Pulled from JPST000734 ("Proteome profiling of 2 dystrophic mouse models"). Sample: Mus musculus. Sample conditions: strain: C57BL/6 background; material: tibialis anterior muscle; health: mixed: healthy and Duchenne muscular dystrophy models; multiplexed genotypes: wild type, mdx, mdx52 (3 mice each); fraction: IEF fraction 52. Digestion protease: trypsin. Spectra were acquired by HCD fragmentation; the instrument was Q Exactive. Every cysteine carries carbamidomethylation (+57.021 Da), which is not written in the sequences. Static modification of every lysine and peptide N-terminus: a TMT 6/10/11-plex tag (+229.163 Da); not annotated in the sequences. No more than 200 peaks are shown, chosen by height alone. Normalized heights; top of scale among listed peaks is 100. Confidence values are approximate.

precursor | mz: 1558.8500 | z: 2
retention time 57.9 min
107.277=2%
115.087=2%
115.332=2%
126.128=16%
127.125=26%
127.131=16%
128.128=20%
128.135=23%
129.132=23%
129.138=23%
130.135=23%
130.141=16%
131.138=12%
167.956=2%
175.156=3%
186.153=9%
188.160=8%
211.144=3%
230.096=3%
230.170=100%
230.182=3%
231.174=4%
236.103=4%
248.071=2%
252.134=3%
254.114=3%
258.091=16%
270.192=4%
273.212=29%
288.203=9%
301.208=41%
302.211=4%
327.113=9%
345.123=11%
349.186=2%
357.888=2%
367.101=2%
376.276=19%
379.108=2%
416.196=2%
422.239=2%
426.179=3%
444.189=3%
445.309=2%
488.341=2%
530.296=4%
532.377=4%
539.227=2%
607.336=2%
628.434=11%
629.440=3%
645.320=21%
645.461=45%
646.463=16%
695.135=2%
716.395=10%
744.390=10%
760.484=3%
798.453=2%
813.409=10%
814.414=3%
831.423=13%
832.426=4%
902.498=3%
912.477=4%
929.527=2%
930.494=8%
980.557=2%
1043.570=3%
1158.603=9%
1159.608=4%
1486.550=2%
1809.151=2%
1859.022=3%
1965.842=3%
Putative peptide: APCSVSVLDTPGPPINFVFEDIRK (confident)
PTMs: only the fixed ones
Elemental formula: C136[13C]8H228N32[15N]2O40S
Calculated mass: 3115.6782 Da
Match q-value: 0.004
Species: Mus musculus
Ions assigned:
mz,ion
230.170,intact tag
645.461,y3
301.208,b1
273.212,a1
127.125,reporter ion
128.135,reporter ion
130.135,reporter ion
129.138,reporter ion
129.132,reporter ion
645.320,b4
128.128,reporter ion
376.276,y1
127.131,reporter ion
130.141,reporter ion
258.091,PC internal
126.128,reporter ion
646.463,y3 isotope
831.423,b6
131.138,reporter ion
345.123,PCS internal
628.434,y3-NH3
716.395,a5
744.390,b5
813.409,b6-H2O
1158.603,b9
327.113,PCS-H2O internal
930.494,b7
302.211,b1 isotope
270.192,IR internal
532.377,y2
231.174,intact tag isotope
1159.608,b9 isotope
530.296,a3
912.477,b7-H2O
832.426,b6 isotope
230.096,PC-CO internal
760.484,y4
444.189,PCSV internal
902.498,a7
252.134,PGP internal
814.414,b6-H2O isotope
1043.570,b8
211.144,PI internal
629.440,y3-NH3 isotope
929.527,y14++
422.239,PPIN internal
248.071,CS internal
349.186,PGPP internal